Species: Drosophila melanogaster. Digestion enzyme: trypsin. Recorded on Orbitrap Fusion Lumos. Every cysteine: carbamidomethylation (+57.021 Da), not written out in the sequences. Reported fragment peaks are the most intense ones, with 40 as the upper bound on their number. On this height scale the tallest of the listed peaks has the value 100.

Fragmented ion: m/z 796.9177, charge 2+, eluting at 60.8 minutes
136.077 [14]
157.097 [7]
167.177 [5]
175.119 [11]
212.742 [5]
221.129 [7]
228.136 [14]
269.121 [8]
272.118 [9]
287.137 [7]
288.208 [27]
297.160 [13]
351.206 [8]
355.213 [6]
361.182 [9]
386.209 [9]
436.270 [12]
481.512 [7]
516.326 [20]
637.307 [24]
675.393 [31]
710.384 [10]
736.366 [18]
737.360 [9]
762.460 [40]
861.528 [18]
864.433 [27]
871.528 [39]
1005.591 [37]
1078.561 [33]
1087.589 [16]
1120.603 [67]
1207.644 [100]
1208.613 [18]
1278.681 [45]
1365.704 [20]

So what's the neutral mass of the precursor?
1591.821 Da, the result of (m/z minus 1.00728) times 2.

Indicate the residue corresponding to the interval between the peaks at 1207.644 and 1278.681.
Taking the difference yields 71.037, in agreement with alanine (A), residue mass 71.037.

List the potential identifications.
VGASASDGSVFVLDLR (99%)

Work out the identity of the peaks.
1207.644 (y11), 1120.603 (y10), 1278.681 (y12), 762.460 (y6), 1005.591 (y9), 288.208 (y2), 516.326 (y4), 1365.704 (y13), 861.528 (y7), 228.136 (b3), 297.160 (b4-H2O), 175.119 (y1), 386.209 (b5), 157.097 (b2), 287.137 (internal GASA)

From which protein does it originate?
F-box-like/WD repeat-containing protein ebi (ebi, Q95RJ9), residues 683 to 698.

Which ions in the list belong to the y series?
y1, y2, y4, y6, y7, y9, y10, y11, y12 and y13.